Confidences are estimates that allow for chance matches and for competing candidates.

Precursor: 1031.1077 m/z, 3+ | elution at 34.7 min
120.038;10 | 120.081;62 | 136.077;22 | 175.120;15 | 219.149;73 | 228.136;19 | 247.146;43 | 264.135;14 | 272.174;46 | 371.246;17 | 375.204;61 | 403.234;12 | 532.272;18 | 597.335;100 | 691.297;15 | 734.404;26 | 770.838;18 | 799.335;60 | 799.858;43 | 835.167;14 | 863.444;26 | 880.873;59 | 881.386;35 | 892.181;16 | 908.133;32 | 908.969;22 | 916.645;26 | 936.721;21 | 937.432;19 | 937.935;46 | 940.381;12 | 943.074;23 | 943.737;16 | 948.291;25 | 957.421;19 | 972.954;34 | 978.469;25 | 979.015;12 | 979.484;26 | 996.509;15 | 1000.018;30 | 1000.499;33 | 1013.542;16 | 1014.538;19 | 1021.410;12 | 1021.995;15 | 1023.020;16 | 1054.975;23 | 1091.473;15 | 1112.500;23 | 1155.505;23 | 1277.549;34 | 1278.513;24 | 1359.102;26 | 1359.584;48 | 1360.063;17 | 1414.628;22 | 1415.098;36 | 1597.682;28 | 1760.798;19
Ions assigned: 175.120: y1; 272.174: y2; 371.246: y3; 597.335: y5; 734.404: y6; 863.444: y7; 978.469: y8; 770.838: y14^2; 1597.682: y15; 799.335: y15^2; 880.873: y16^2; 937.432: y17^2; 972.954: y18^2; 1155.505: y21^2; 1277.549: y23^2; 247.146: b2; 375.204: b3; 219.149: a2; 228.136: int. VQ; 120.081: imm F; 136.077: imm Y
Potential peptides:
- FVQYDESDYALYGGSSSEDDEHPEVPR - 99%
PTMs: none
Molecular formula: C134H187N33O52
Monoisotopic mass: 3090.3003 Da
Intensity explained: 48%
Cleavages seen: 16 of 26
Measured neutral mass: 3090.301 Da
Stretches of unproven order: F1-V2, D5-E6, S7-Y9, G14-D19, P23-E24

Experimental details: Proteins were digested with trypsin. The instrument was LTQ Orbitrap Elite, and the fragmentation method was HCD.